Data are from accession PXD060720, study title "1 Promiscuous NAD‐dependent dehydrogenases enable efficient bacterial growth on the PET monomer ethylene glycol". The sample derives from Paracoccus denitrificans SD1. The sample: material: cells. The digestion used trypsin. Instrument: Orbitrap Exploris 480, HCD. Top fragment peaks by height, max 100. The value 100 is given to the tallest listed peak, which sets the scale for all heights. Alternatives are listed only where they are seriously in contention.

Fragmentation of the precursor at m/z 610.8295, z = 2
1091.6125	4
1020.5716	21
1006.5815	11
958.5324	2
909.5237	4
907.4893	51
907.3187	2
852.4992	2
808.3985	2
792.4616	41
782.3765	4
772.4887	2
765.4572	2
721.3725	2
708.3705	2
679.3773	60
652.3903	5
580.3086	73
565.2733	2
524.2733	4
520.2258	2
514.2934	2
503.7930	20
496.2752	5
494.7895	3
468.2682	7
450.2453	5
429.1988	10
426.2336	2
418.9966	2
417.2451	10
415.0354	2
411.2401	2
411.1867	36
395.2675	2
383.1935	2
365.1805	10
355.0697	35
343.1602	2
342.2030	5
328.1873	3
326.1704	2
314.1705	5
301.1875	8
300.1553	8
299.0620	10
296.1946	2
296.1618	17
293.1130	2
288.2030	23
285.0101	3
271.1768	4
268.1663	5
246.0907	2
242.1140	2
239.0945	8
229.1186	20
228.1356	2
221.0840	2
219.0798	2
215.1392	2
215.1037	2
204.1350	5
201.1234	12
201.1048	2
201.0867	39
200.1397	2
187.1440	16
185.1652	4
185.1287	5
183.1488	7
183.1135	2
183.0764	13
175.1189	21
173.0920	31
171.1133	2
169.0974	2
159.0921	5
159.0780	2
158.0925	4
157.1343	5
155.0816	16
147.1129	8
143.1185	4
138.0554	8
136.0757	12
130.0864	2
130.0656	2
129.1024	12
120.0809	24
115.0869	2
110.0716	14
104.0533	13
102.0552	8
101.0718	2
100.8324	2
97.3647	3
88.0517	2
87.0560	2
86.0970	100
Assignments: 175.12 y1 +R, 288.20 y2 +L, 417.25 y3 +E, 580.31 y4 +Y, 679.38 y5 +V, 792.46 y6 +L, 907.49 y7 +D, 1020.57 y8 +L, 1091.61 y9 +A, 201.09 b2 +EA, 314.17 b3 +L, 429.20 b4 +D, 158.09 y1-NH3, 271.18 y2-NH3, 183.08 b2-H2O, 296.16 b3-H2O, 411.19 b4-H2O, 524.27 b5-H2O, 102.06 a1, 173.09 a2, 157.13 internal AL-CO, 185.13 internal AL, 201.12 internal LD-CO, 229.12 internal LD, 293.11 internal YE, 300.16 internal ALD, 328.19 internal DLV, 342.20 internal LDL, 86.10 imm(L/I), 136.08 imm(Y)
Top candidate: EALDLVYELR, probability 99%
PTMs: none
Formula: C55H89N13O18
Calculated mass: 1219.6449 Da
Mass error: -0.3 ppm
Intensity explained: 64%
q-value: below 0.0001
Source protein: DNA mismatch repair protein MutS (mutS, A1B095)
Organism: Paracoccus denitrificans
Residues whose order the peaks leave open: none